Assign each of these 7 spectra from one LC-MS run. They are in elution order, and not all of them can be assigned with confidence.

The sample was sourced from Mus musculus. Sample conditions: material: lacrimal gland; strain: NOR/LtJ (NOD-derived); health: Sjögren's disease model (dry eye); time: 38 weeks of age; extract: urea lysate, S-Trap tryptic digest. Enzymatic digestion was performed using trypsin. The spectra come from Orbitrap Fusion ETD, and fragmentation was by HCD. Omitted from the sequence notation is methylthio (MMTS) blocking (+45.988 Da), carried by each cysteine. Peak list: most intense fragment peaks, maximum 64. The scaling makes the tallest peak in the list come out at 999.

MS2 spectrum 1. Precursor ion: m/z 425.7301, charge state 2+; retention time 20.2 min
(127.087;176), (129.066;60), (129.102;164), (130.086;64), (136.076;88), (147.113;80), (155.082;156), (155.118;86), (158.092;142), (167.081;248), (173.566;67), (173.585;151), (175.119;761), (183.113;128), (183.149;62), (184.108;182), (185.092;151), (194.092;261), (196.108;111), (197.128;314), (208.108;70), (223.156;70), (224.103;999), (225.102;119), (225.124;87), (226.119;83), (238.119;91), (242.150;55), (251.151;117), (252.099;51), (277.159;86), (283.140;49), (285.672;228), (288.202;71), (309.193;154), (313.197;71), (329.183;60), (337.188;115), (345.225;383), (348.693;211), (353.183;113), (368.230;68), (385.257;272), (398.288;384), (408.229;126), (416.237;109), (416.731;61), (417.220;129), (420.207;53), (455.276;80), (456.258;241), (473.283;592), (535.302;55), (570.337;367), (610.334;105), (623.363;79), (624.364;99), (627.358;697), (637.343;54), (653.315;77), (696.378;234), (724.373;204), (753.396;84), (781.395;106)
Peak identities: 175.119 (y1 +R); 288.202 (y2 +I); 345.225 (y3 +G); 473.283 (y4 +Q); 570.337 (y5 +P); 285.672 (y5++); 627.358 (y6 +G); 696.378 (y7 +S(-18.01)); 348.693 (y7++); 155.082 (b2 +GP); 224.103 (b3 +S(-18.01)); 158.092 (y1-NH3); 455.276 (y4-H2O); 456.258 (y4-NH3); 277.159 (y5-NH3++); 610.334 (y6-NH3); 127.087 (a2); 196.108 (a3); 417.220 (parent-NH3++); 167.081 (int. PS(-18.01)); 226.119 (int. PQ); 283.140 (int. GPQ)
Assignment: GPS(-18.01)GPQGIR
Probability: 0.90
Competing matches: none
Explained intensity: 56%; Observed mass: 849.446 Da

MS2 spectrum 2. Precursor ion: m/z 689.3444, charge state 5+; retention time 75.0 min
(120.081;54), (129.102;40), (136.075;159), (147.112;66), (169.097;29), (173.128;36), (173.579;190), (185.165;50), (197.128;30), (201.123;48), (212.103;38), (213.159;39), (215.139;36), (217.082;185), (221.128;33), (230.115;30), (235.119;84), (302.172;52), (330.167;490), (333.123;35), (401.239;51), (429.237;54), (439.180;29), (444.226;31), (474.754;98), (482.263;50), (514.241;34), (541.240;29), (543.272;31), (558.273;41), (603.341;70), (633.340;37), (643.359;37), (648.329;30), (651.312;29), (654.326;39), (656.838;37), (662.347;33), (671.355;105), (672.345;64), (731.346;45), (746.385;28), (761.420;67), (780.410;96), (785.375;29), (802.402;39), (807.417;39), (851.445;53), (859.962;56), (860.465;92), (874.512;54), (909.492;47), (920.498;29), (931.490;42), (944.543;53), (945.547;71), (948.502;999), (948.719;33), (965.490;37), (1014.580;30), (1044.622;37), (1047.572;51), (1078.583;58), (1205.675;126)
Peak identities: 147.112 (y1 +K); 761.420 (y6); 874.512 (y7 +I); 1205.675 (y10 +PPH); 603.341 (y10++); 859.962 (y14++); 909.492 (y15++ +V); 235.119 (b2 +HP); 543.272 (b10++); 656.838 (b12++ +LN); 731.346 (b13++ +C); 129.102 (y1-H2O); 429.237 (y7-NH3++); 851.445 (y14-NH3++); 648.329 (b12-NH3++); 514.241 (int. TQFH); 120.081 (Imm-F); 136.075 (Imm-Y); 860.465 (y14++ isotope)
Assignment: HPPEN(+0.98)GKPNILNCYVTQFHPPHIEIQMLK at M+1
Probability: 0.75
Competing matches: HPPENGKPN(+0.98)ILNCYVTQFHPPHIEIQMLK at M+1 [0.10]
Observed mass: 3441.686 Da (M+1 peak)

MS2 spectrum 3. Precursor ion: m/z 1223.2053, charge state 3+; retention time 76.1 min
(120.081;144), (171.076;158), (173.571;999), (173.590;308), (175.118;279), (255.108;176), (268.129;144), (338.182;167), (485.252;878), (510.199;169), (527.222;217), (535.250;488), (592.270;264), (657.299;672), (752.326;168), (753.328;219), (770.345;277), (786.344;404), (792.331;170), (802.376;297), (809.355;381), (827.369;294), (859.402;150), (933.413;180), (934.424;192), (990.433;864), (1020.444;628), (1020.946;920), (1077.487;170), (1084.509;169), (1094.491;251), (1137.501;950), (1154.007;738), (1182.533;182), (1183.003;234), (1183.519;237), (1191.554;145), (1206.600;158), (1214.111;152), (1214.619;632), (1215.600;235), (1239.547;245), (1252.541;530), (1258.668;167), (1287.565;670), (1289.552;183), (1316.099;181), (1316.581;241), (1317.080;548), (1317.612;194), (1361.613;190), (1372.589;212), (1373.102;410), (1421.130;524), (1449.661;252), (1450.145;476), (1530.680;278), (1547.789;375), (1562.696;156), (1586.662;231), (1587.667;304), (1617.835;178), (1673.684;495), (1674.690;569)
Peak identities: 175.118 (y1 +R); 338.182 (y2 +Y); 485.252 (y3 +F); 657.299 (y5 +GD); 786.344 (y6 +E); 933.413 (y7 +F); 990.433 (y8 +G); 1137.501 (y9 +F); 1252.541 (y10 +D); 1586.662 (y14); 1673.684 (y15 +S); 1020.444 (y19++); 1154.007 (y22++ +PP(+15.99)G); 1182.533 (y23++ +G); 1287.565 (y25++ +PP(+15.99)); 1316.099 (y26++ +G); 1372.589 (y27++ +P(+15.99)); 1421.130 (y28++ +P); 1449.661 (y29++ +G); 770.345 (b9); 827.369 (b10 +G); 1094.491 (b13 +PP(+15.99)G); 1191.554 (b14 +P); 1361.613 (b16 +P(+15.99)G); 255.108 (b3-H2O); 527.222 (b6-H2O); 752.326 (b9-H2O); 753.328 (b9-NH3); 809.355 (b10-H2O); 171.076 (int. P(+15.99)G); 268.129 (int. GPP(+15.99)); 535.250 (int. PP(+15.99)GPP(+15.99)G); 120.081 (Imm-F); 934.424 (y7 isotope); 1020.946 (y19++ isotope); 1373.102 (y27++ isotope); 1587.667 (y14 isotope); 1674.690 (y15 isotope)
Assignment: GSQGSQGPAGPP(+15.99)GPP(+15.99)GPP(+15.99)GPP(+15.99)GVSGGGYDFGFEGDFYR
Probability: 0.60
Competing matches: none
Observed mass: 3666.594 Da

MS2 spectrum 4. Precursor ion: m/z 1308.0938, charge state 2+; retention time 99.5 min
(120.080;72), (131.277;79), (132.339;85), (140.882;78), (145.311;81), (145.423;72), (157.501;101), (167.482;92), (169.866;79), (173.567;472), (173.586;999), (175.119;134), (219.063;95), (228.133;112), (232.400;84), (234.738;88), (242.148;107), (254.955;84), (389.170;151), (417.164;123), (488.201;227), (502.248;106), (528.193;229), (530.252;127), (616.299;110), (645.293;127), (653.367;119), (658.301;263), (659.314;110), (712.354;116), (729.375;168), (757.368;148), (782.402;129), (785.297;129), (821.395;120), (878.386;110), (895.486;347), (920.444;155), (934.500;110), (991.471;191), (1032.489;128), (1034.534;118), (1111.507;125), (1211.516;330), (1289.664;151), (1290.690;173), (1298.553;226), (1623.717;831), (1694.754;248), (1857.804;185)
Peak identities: 785.297 (y7); 1211.516 (y11); 1298.553 (y12 +S); 1623.717 (y15 +PEV); 1694.754 (y16 +A); 1857.804 (y17 +Y); 417.164 (b4); 530.252 (b5 +L); 658.301 (b6 +Q); 757.368 (b7 +V); 920.444 (b8 +Y); 991.471 (b9 +A); 389.170 (a4); 488.201 (int. PCLQ)
Assignment: LGPCLQVYAPEVSPESIMECATGK at M+1
Probability: 0.90
Competing matches: none
Explained intensity: 38%; Observed mass: 2614.173 Da (M+1 peak)

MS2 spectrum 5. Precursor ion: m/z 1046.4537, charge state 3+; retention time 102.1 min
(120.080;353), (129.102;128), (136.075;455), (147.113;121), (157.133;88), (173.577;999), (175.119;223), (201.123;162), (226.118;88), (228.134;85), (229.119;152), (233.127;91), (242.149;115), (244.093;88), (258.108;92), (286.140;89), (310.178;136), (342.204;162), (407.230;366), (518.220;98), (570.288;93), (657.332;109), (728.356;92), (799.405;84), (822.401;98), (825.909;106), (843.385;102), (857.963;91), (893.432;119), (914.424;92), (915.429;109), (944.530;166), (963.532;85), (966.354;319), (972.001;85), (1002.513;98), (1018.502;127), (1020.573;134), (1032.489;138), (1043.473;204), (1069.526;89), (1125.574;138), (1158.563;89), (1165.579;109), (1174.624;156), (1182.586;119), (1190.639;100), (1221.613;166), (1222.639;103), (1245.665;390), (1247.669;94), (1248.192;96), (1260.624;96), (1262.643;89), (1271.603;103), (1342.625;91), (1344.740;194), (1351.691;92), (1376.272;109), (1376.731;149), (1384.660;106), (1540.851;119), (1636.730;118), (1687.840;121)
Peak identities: 147.113 (y1 +K); 310.178 (y2 +Y); 407.230 (y3 +P); 570.288 (y4 +Y); 657.332 (y5 +S); 728.356 (y6 +A); 843.385 (y7 +D); 914.424 (y8 +A); 1043.473 (y9 +E); 1384.660 (y13); 129.102 (y1-H2O); 228.134 (int. GGI); 258.108 (int. ADA); 342.204 (int. IID); 120.080 (Imm-F); 136.075 (Imm-Y); 915.429 (y8 isotope)
Assignment: GCGGGYMTEAFQYIIDNGGIEADASYPYK at M+1
Probability: 0.85
Competing matches: none
Explained intensity: 29%; Observed mass: 3136.339 Da (M+1 peak)

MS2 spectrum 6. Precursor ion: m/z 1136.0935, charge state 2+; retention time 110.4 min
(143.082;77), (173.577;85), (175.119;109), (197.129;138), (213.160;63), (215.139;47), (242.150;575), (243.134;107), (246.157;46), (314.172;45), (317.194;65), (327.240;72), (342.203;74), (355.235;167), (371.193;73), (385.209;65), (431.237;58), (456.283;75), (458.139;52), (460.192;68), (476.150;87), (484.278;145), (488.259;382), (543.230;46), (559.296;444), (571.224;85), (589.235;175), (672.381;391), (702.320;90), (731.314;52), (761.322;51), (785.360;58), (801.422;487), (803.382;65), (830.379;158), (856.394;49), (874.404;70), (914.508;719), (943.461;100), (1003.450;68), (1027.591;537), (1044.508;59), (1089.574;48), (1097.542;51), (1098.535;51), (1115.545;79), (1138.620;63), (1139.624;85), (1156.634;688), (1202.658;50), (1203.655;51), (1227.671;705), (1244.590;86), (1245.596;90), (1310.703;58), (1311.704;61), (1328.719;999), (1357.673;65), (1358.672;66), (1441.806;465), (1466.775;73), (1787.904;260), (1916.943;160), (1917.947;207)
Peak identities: 1089.574 (y10); 1202.658 (y11 +I); 1466.775 (y13 +TY); 1203.655 (y11 isotope)
Assignment: ALQTDYITYIDDLLTSINAK
Probability: 0.55
Competing matches: none
Observed mass: 2270.172 Da

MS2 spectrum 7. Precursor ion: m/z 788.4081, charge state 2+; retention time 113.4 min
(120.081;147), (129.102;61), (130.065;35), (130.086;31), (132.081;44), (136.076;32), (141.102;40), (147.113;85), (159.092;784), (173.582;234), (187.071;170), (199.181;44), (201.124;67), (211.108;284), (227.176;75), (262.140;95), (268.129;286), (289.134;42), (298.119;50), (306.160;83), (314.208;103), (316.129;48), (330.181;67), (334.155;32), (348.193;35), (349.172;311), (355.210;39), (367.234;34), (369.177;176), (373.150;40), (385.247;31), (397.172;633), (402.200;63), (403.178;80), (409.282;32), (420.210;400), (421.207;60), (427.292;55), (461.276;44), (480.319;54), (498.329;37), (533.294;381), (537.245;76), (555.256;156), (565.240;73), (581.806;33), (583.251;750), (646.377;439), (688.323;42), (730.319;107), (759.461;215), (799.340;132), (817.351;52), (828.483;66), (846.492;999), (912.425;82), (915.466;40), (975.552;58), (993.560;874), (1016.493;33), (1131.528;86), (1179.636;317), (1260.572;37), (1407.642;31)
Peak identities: 147.113 (y1 +K); 262.140 (y2 +D); 349.172 (y3 +S); 420.210 (y4 +A); 533.294 (y5 +L); 646.377 (y6 +L); 759.461 (y7 +I); 846.492 (y8 +S); 993.560 (y9 +F); 1179.636 (y10 +W); 211.108 (b2 +IN(-17.03)); 268.129 (b3 +G); 397.172 (b4 +E); 583.251 (b5 +W); 730.319 (b6 +F); 817.351 (b7 +S); 129.102 (y1-H2O); 130.086 (y1-NH3); 402.200 (y4-H2O); 403.178 (y4-NH3); 828.483 (y8-H2O); 975.552 (y9-H2O); 581.806 (y10-NH3++); 565.240 (b5-H2O); 799.340 (b7-H2O); 912.425 (b8-H2O); 369.177 (a4); 555.256 (a5); 187.071 (int. GE); 199.181 (int. IL-CO); 201.124 (int. SI); 227.176 (int. IL); 298.119 (int. EW-H2O); 306.160 (int. WF-CO); 314.208 (int. SIL); 316.129 (int. EW); 330.181 (int. FSI-H2O); 334.155 (int. WF); 348.193 (int. FSI); 373.150 (int. GEW); 385.247 (int. LLAS); 427.292 (int. SILL); 461.276 (int. FSIL); 120.081 (Imm-F); 159.092 (Imm-W)
Assignment: IN(-17.03)GEWFSILLASDK
Probability: 0.75
Competing matches: none
Observed mass: 1574.802 Da